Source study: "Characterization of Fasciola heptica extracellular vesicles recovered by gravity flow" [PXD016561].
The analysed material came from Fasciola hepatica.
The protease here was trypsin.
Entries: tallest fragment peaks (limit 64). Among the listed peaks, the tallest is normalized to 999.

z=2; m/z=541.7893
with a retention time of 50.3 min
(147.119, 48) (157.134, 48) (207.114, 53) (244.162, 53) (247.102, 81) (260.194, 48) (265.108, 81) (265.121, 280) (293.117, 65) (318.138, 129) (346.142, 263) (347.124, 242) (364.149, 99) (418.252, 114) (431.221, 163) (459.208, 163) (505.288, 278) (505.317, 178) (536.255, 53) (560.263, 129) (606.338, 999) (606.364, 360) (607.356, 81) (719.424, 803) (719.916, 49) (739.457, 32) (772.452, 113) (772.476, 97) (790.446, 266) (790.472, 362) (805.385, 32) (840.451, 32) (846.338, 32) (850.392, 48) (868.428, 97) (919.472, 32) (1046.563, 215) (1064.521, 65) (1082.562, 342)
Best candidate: EYALTSGTIK
Posterior probability: 0.90
Alternatives: none found
Precursor mass error: -1.4 ppm
Protein's organism: Fasciola hepatica
Order not shown by the fragments: E1-Y2, S6-T8, I9-K10
Annotated peaks:
y2 260.194
y5 505.288
y6 606.338
y7 719.424
y8 790.472
b2 293.117
b3 364.149
y8-H2O 772.452
b3-H2O 346.142
b5-H2O 560.263
b8-H2O 805.385
a2 265.121
precursor 1082.562